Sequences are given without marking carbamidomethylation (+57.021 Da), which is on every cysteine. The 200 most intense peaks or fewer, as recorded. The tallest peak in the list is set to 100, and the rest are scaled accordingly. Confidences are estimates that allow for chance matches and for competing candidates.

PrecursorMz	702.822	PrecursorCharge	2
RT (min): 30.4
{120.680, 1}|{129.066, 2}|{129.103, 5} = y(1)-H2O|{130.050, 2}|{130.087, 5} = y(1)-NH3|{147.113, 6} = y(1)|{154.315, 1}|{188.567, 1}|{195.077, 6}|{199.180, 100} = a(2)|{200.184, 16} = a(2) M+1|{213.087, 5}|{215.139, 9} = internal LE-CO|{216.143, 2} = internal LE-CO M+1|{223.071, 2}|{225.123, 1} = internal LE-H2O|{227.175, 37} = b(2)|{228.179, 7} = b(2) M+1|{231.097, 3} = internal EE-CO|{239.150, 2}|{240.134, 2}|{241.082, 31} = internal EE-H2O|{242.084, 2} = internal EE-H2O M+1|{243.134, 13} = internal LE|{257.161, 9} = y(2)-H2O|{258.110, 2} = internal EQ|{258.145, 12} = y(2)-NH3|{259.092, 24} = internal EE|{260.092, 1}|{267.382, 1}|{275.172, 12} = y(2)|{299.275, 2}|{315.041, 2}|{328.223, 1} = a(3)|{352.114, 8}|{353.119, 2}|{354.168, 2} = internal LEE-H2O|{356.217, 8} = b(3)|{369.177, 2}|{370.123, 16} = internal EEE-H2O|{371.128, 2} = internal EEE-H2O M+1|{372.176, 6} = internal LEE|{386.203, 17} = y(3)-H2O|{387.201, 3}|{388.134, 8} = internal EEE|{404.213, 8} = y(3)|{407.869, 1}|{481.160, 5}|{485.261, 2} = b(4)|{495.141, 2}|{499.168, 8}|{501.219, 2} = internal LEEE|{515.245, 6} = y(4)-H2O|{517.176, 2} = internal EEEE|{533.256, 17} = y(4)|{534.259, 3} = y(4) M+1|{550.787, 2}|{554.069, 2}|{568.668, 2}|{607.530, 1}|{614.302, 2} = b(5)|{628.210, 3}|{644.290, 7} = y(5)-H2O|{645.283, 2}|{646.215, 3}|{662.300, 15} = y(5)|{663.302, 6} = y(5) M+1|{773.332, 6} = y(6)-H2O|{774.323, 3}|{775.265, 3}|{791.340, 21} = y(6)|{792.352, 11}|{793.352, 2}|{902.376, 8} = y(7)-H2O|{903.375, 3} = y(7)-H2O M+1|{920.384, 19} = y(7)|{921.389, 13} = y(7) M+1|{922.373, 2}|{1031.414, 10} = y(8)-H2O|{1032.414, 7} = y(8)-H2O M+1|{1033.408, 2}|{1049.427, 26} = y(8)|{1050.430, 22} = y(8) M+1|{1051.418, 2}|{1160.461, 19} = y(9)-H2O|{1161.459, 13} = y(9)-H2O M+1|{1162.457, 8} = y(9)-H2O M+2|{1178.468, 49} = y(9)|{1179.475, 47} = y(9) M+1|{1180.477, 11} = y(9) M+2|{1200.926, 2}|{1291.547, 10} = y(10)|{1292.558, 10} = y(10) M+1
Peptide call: ILEEEEEEEQK (very strong, 99%)
Protein: DNA repair protein complementing XP-A cells (XPA, P23025)
Protein positions: 76-86
Organism: Homo sapiens
Neutral mass: 1403.629 Da
Order not fixed by the main ion series: none

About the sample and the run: The sample was prepared from Homo sapiens. Peptide fragmentation: HCD.